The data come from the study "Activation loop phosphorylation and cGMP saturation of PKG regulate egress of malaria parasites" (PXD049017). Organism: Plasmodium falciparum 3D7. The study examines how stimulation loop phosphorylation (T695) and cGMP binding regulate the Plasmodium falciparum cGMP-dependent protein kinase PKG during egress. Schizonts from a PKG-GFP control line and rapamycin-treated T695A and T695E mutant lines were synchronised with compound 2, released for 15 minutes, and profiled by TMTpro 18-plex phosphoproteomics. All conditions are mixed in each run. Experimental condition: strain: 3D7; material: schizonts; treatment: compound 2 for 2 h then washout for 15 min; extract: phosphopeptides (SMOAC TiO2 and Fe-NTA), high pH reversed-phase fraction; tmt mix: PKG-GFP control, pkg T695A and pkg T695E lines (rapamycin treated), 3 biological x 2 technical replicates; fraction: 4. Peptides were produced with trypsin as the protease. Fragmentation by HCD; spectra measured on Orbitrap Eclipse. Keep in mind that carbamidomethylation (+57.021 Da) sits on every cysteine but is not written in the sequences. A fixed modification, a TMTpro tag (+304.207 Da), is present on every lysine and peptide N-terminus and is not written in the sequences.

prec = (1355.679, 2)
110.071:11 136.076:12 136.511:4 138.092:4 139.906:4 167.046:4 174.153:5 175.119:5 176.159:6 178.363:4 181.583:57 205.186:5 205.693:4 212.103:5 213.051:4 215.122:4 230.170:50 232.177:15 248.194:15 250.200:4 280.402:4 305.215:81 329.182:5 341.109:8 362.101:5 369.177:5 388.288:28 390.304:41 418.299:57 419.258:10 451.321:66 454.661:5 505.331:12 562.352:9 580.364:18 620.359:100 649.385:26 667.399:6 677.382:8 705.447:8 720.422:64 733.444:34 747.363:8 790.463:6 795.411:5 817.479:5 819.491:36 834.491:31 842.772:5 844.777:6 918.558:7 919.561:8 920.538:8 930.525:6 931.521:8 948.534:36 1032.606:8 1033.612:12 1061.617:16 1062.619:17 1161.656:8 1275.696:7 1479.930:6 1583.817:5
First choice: ISDITNIM(+15.99)EDQNVVAS(+79.97)EK
Estimated confidence: 99%
Other candidates: n/a
Modified residues: oxidation on M8 and phosphorylation on S16
Monoisotopic mass: 2709.3429 Da
Intensity explained: 66%
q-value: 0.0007
Source protein: TFIIS central domain-containing protein, putative (PF3D7_1127800, Q8II85)
Residues: 816-833
Ion assignments:
305.215  whole tag
329.182  int(ITN)
390.304  a1
418.299  b1
451.321  y1
505.331  b2
562.352  y2-H2O
580.364  y2
620.359  b3
649.385  y3-H3PO4
705.447  a4
720.422  y4-H3PO4
733.444  b4
747.363  y3
819.491  y5-H3PO4
834.491  b5
918.558  y6-H3PO4
919.561  y6-H3PO4 iso1
920.538  a6
930.525  b6-H2O
948.534  b6
1032.606  y7-H3PO4
1061.617  b7
1062.619  b7 iso1
1275.696  y9-H3PO4